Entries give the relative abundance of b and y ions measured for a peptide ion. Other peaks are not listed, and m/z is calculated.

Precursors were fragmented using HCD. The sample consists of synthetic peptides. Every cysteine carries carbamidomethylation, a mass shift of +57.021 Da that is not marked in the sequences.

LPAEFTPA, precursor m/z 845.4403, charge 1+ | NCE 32
```text
187.108 88 y2;
211.144 43 b2;
282.181 39 b3;
288.155 31 y3;
411.224 100 b4;
558.292 53 b5;
659.340 58 b6;
732.356 8 y7;
756.393 2 b7
```

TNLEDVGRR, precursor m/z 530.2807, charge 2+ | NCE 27
```text
175.119 38 y1;
216.098 61 b2;
244.159 61 y4(2+);
301.672 26 y5(2+);
329.182 25 b3;
366.193 3 y6(2+);
388.242 8 y3;
422.735 24 y7(2+);
458.225 9 b4;
479.757 15 y8(2+);
487.310 100 y4;
573.251 49 b5;
602.337 17 y5;
731.379 15 y6;
844.464 10 y7;
885.442 27 b8
```

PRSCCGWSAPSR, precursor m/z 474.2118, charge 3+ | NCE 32
```text
175.119 19 y1;
180.106 11 y3(2+);
254.161 5 b2;
262.151 4 y2;
331.131 2 b5(2+);
341.193 4 b3;
359.204 43 y3;
359.642 2 b6(2+);
430.241 27 y4;
452.681 6 b7(2+);
501.224 8 b4;
517.273 100 y5;
661.254 5 b5;
703.352 12 y6;
718.276 41 b6;
760.374 8 y7;
904.355 4 b7;
991.387 2 b8
```

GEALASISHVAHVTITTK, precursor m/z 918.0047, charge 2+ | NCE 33
```text
147.113 28 y1;
187.071 29 b2;
248.160 28 y2;
258.108 100 b3;
349.208 52 y3;
371.193 35 b4;
442.230 20 b5;
462.292 27 y4;
529.262 19 b6;
563.340 43 y5;
587.304 27 b12(2+);
636.838 18 b13(2+);
653.878 6 y12(2+);
662.408 18 y6;
687.362 20 b14(2+);
697.394 25 y13(2+);
732.912 22 y14(2+);
789.454 9 y15(2+);
799.467 36 y7;
824.973 8 y16(2+);
866.437 10 b9;
870.504 57 y8;
965.505 25 b10;
969.573 28 y9;
1036.542 25 b11;
1106.632 27 y10;
1173.601 17 b12;
1193.664 57 y11;
1272.670 16 b13;
1306.748 10 y12;
1393.780 42 y13;
1464.817 19 y14
```

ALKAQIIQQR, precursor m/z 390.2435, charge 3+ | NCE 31
```text
175.119 35 y1;
185.128 4 b2;
256.663 3 b5(2+);
272.664 2 y4(2+);
303.178 18 y2;
313.223 3 b3;
329.206 2 y5(2+);
431.236 100 y3;
492.801 16 y8(2+);
512.319 37 b5;
544.320 51 y4;
549.343 3 y9(2+);
625.403 27 b6;
657.404 11 y5;
738.487 1 b7;
785.463 5 y6;
856.500 14 y7
```

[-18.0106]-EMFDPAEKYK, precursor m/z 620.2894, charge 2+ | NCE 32
```text
147.113 10 y1;
243.080 5 b2;
310.176 10 y2;
368.205 76 y6(2+);
390.148 14 b3;
425.719 12 y7(2+);
438.271 12 y3;
499.253 8 y8(2+);
505.175 11 b4;
567.314 11 y4;
602.228 6 b5;
638.351 12 y5;
673.265 3 b6;
735.404 100 y6;
802.308 1 b7;
850.430 16 y7;
997.499 5 y8;
1093.466 2 b9
```

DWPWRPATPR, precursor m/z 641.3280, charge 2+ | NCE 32
```text
175.119 3 y1;
272.172 2 y2;
302.114 2 b2;
490.775 8 y8(2+);
541.309 7 y5;
583.815 100 y9(2+);
741.347 1 b5;
1010.484 1 b8
```